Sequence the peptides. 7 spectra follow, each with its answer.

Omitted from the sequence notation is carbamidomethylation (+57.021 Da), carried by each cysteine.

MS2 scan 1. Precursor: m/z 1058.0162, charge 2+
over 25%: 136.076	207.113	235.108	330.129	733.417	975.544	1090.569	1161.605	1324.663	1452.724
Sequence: YAVDDVQYADEIASVLTSR - 90%
Formula: C92H143N23O34; Calculated mass: 2114.0168 Da; Intensity explained: 100%; Cleavages seen: 7 of 18; Species: Rattus norvegicus
Annotation: 136.076 is imm Y, 207.113 is a2, 235.108 is b2, 330.129 is internal-VDD, 733.417 is y7, 975.544 is y9, 1090.569 is y10, 1161.605 is y11, 1324.663 is y12, 1452.724 is y13

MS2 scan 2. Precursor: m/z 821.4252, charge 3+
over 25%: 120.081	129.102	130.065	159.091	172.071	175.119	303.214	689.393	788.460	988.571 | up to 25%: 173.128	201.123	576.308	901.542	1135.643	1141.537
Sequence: GNLDVDKLNGDWFSIVLASDKR - 90%
Formula: C109H172N30O35; Calculated mass: 2461.2601 Da; Intensity explained: 90%; Cleavages seen: 10 of 21; Species: Rattus norvegicus
Annotation: 120.081 is imm F, 159.091 is imm W, 172.071 is b2, 173.128 is internal-SI-CO, 175.119 is y1, 201.123 is internal-SI, 303.214 is y2, 576.308 is y5, 689.393 is y6, 788.460 is y7, 901.542 is y8, 988.571 is y9, 1135.643 is y10, 1141.537 is b11

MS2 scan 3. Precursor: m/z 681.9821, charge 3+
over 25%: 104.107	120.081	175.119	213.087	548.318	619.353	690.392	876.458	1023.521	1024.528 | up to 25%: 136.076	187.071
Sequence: [Acetyl]-STGSDAEM[Oxidation]AIFGEAAPYLR - 90%
Formula: C88H134N22O32S; Calculated mass: 2042.9255 Da; Intensity explained: 90%; Cleavages seen: 6 of 18; Species: Rattus norvegicus
Annotation: 120.081 is imm F, 136.076 is imm Y, 175.119 is y1, 187.071 is internal-DA, 213.087 is b2-H2O, 548.318 is y4, 619.353 is y5, 690.392 is y6, 876.458 is y8, 1023.521 is y9, 1024.528 is y9 M+1

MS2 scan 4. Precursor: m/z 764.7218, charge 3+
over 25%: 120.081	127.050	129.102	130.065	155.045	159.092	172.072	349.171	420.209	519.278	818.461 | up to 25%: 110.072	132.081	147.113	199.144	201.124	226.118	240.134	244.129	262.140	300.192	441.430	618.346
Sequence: GNLDVDKLNGDWFSIVVASDK - 90%
Formula: C102H158N26O34; Calculated mass: 2291.1434 Da; Intensity explained: 81%; Cleavages seen: 8 of 20
Annotation: 120.081 is imm F, 129.102 is y1-H2O, 147.113 is y1, 155.045 is b2-NH3, 159.092 is imm W, 172.072 is b2, 199.144 is internal-VV, 201.124 is internal-SI, 244.129 is y2-H2O, 262.140 is y2, 300.192 is internal-SIV, 349.171 is y3, 420.209 is y4, 519.278 is y5, 618.346 is y6, 818.461 is y8

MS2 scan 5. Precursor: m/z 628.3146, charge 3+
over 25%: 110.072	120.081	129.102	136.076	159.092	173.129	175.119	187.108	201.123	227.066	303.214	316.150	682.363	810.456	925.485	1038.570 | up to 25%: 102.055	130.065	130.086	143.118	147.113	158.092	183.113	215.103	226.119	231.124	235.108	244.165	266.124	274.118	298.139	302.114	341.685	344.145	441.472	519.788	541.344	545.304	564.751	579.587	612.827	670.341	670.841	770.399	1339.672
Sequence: [Acetyl]-SDVTVDWIDKHQLER - 99%
Formula: C82H127N23O28; Calculated mass: 1881.9221 Da; Intensity explained: 65%; Cleavages seen: 9 of 14
Annotation: 102.055 is a1, 110.072 is imm H, 158.092 is y1-NH3, 159.092 is imm W, 173.129 is internal-VT-CO, 175.119 is y1, 183.113 is internal-VT-H2O, 187.108 is internal-DV-CO, 201.123 is internal-VT, 215.103 is internal-DV, 227.066 is b2-H2O, 266.124 is internal-HQ, 274.118 is internal-DW-CO, 302.114 is internal-DW, 316.150 is a3, 341.685 is y5++, 344.145 is b3, 519.788 is y8++, 545.304 is y4, 612.827 is y9++, 670.341 is y10++, 670.841 is y10++ M+1, 682.363 is y5, 770.399 is y12++, 810.456 is y6, 925.485 is y7, 1038.570 is y8, 1339.672 is y10

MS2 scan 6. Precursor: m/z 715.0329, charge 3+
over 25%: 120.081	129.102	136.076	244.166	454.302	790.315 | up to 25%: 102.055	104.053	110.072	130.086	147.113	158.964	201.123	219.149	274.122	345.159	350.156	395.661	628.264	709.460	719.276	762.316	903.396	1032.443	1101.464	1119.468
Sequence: RGTDECAIESIAMAAIPIPK - 90%
Formula: C91H155N25O30S2; Calculated mass: 2142.0813 Da; Intensity explained: 76%; Cleavages seen: 9 of 19; Species: Rattus norvegicus
Annotation: 102.055 is imm E, 104.053 is imm M, 129.102 is y1-H2O, 130.086 is y1-NH3, 147.113 is y1, 201.123 is internal-SI, 244.166 is y2, 274.122 is internal-AMA, 345.159 is internal-CAI, 395.661 is b7++, 454.302 is y4, 709.460 is y7, 719.276 is b6, 762.316 is a7, 790.315 is b7, 903.396 is b8, 1032.443 is b9, 1101.464 is b10-H2O, 1119.468 is b10

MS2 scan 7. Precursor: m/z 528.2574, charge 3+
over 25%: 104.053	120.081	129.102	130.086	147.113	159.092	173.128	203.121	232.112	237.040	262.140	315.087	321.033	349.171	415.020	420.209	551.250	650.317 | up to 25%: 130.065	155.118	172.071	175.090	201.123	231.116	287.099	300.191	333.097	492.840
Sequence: LNGDWFSIVMASDK - 90%
Formula: C71H107N17O22S; Calculated mass: 1581.7497 Da; Intensity explained: 73%; Cleavages seen: 6 of 13
Annotation: 104.053 is imm M, 120.081 is imm F, 129.102 is y1-H2O, 130.086 is y1-NH3, 147.113 is y1, 159.092 is imm W, 172.071 is internal-NG, 173.128 is internal-SI-CO, 175.090 is y3++, 201.123 is internal-SI, 203.121 is internal-VM-CO, 231.116 is internal-VM, 262.140 is y2, 287.099 is internal-NGD, 300.191 is internal-SIV, 349.171 is y3, 420.209 is y4, 551.250 is y5, 650.317 is y6

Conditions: The biological material was derived from Rattus norvegicus. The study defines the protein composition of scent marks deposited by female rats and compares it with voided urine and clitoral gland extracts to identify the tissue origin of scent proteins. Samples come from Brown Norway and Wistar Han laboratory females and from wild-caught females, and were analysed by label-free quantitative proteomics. Protease for the digest: trypsin.